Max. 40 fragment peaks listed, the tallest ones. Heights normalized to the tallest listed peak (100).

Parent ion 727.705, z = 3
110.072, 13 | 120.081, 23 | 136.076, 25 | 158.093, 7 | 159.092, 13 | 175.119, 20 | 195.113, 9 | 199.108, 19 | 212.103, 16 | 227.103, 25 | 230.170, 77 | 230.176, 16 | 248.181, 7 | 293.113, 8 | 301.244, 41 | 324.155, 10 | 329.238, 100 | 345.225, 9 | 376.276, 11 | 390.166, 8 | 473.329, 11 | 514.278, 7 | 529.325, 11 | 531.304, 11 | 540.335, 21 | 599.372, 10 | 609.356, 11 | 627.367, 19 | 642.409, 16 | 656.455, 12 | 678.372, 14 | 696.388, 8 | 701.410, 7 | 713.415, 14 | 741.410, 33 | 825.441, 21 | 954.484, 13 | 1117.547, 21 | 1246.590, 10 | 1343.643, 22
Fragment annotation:
175.119 y1
345.225 y3
531.304 y4
678.372 y5
825.441 y6
954.484 y7
1117.547 y8
1246.590 y9
1343.643 y10
329.238 b1
540.335 b3
627.367 b4
741.410 b5
158.093 y1-NH3
514.278 y4-NH3
609.356 b4-H2O
301.244 a1
599.372 a4
713.415 a5
195.113 internal PP
199.108 internal PE-CO
212.103 internal PN
227.103 internal PE
293.113 internal EY
324.155 internal PPE
390.166 internal PEY
120.081 immonium F
136.076 immonium Y
159.092 immonium W
230.170 whole tag
Leading candidate: (+229.16)-VPNSNPPEYEFFWGLR, 99%
Chemical formula: C101[13C]4H146N23[15N]O27; Monoisotopic mass: 2180.0894 Da; Backbone bonds with an ion: 13 of 15; Observed mass: 2180.093 Da; Stretches of unproven order: P2-N3, G14-L15

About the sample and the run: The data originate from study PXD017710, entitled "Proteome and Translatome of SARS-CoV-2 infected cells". The sample material stems from Homo sapiens. The sample: run type: fraction series; material: cells; fraction: 6. The peptides result from digestion with trypsin. MS/MS on Q Exactive HF, fragmentation by HCD.